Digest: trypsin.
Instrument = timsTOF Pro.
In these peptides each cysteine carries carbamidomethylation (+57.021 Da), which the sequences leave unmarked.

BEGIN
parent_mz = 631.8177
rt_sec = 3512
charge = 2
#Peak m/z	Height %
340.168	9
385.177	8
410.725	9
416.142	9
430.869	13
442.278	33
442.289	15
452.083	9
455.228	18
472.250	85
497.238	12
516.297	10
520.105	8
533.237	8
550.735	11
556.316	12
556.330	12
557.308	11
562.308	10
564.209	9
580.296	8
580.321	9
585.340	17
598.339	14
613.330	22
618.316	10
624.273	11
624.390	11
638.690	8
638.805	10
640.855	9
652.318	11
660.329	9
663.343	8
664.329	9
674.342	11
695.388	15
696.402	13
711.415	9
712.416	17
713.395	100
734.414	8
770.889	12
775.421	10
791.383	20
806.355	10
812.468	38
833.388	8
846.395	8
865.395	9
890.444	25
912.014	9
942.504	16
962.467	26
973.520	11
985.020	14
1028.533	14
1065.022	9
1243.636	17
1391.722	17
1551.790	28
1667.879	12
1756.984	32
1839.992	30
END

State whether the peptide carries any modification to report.
No, none to report.

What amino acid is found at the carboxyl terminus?
Arginine, symbol R.

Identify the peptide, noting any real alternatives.
FSSEVQIPEAR
Certainty: 99%
Also possible: none

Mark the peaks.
{"y4": 472.250, "y5": 585.340, "y6": 713.395, "y7": 812.468, "y9": 1028.533, "b7": 791.383, "y4-NH3": 455.228, "y6-H2O": 695.388}

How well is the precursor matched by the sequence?
Expected m/z 631.8224; deviation -7.5 ppm.

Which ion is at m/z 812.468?
m/z 812.468 corresponds to y7, i.e. the last 7 residues (VQIPEAR), charge 1+.

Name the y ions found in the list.
y4, y5, y6, y7 and y9.